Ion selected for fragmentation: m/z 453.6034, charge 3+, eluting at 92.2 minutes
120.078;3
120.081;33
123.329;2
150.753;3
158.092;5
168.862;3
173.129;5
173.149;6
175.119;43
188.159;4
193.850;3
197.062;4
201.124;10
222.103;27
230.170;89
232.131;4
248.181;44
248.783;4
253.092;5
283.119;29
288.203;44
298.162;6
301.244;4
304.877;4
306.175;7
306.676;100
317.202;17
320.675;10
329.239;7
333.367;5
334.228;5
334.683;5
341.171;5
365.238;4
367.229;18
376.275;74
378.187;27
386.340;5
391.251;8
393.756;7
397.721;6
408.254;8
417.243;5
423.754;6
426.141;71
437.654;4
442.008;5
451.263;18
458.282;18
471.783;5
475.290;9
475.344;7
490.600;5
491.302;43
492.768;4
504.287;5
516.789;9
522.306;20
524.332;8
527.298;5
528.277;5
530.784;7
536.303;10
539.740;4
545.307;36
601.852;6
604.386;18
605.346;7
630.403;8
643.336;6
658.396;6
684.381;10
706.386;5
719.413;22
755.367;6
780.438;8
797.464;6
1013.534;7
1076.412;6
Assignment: [TMT6plex]-VESLRQELR, 0.99
Chemical formula: C55[13C]4H104N17[15N]O18
Monoisotopic mass: 1357.7881 Da
Precursor mass error: +0.2 ppm
Residues whose order the peaks leave open: R5-Q6
Assignments: 158.09 y_1-NH3 | 175.12 y_1 | 230.17 whole tag | 288.20 y_2 | 301.24 a_1 | 329.24 b_1 | 417.24 y_3 | 451.26 y_7 2+ | 458.28 b_2 | 471.78 b_6 2+ | 527.30 b_3-H2O | 528.28 y_4-NH3 | 536.30 b_7 2+ | 545.31 b_3 | 630.40 a_4 | 658.40 b_4 | 684.38 y_5-NH3 | 797.46 b_5-NH3 | 1013.53 y_8-NH3

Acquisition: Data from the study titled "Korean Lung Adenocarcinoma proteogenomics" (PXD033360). Sample origin: Homo sapiens. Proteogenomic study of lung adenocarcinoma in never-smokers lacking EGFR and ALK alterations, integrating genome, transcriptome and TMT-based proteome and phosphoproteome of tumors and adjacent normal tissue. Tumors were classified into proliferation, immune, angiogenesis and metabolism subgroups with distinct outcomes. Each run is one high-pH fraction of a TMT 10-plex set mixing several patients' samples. Conditions of this sample: material: lung tissue; clinical group: never-smoker lung adenocarcinoma without EGFR or ALK alteration; extract: tryptic peptides, high-pH reversed-phase fraction, global proteome; fraction: 12. The protease here was trypsin. How were the spectra acquired? On Q Exactive, using HCD.